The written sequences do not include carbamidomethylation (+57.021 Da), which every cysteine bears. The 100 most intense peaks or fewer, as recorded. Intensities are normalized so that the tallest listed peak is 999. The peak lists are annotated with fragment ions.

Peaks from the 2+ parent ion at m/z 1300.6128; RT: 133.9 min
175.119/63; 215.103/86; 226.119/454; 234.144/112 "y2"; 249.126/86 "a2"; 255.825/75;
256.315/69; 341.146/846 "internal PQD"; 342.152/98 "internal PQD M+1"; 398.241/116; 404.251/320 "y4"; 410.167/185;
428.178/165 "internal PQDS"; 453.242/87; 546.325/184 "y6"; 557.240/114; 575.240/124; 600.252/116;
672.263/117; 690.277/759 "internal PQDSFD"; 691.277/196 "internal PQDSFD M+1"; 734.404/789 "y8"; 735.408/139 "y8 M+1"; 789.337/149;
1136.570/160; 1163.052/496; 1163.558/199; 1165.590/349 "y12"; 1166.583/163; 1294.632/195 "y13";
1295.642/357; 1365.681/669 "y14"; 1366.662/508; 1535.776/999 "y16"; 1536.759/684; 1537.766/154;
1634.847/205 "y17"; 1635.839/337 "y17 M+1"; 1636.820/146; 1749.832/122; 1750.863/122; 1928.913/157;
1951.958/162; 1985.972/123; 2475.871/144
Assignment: EFPQDSFDVGIAESNMVSTAAGLSK [90%]
Mods: none; Molecular formula: C112H174N28O41S; Monoisotopic mass: 2599.2112 Da; Mass error: -0.1 ppm; Explained intensity: 54%; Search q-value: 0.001; Taxon: Bdellovibrio bacteriovorus; Precursor neutral mass: 2599.211 Da; Residues the ladder does not order: E1-D8, G10-I11, S14-V17, S18-T19, G22-L23, S24-K25

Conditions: Conditions of this sample: organism: Bdellovibrio bacteriovorus; material: cells; extract: whole cell extract; method: Q Exactive, HCD, 120 min gradient. Proteins were digested with trypsin. The spectra were recorded with HCD fragmentation.